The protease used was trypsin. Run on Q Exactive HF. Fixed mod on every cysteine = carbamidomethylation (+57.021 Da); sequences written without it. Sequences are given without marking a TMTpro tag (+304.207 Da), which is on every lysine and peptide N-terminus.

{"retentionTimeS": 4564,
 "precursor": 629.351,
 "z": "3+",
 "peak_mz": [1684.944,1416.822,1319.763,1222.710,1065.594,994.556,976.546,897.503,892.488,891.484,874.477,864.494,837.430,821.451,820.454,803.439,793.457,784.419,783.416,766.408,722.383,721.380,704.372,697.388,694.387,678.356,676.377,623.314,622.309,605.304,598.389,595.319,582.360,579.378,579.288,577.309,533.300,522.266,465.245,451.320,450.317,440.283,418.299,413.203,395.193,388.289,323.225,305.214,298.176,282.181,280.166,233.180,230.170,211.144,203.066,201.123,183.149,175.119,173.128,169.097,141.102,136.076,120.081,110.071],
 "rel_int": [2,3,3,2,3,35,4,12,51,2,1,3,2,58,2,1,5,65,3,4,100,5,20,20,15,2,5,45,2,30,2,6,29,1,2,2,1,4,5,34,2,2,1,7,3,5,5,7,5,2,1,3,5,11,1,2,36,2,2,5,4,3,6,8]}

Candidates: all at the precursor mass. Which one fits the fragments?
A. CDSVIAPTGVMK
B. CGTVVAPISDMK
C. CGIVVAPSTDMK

Answer: B
Matched fragment ions of the b and y series: 3 for A, 14 for B and 5 for C.

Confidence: 0.99
Ion assignments: 451.32: y1, 582.36: y2, 697.39: y3, 784.42: y4, 897.50: y5, 994.56: y6, 1065.59: y7, 533.30: y7++, 465.25: b1, 522.27: b2, 623.31: b3, 722.38: b4, 821.45: b5, 892.49: b6, 766.41: y4-H2O, 976.55: y6-H2O, 605.30: b3-H2O, 704.37: b4-H2O, 803.44: b5-H2O, 874.48: b6-H2O, 595.32: a3, 694.39: a4, 793.46: a5, 864.49: a6, 141.10: internal AP-CO, 169.10: internal AP, 173.13: internal TV-CO, 183.15: internal PI-CO, 201.12: internal TV, 203.07: internal SD, 211.14: internal PI, 280.17: internal PIS-H2O, 282.18: internal API, 298.18: internal PIS, 413.20: internal PISD, 305.21: intact tag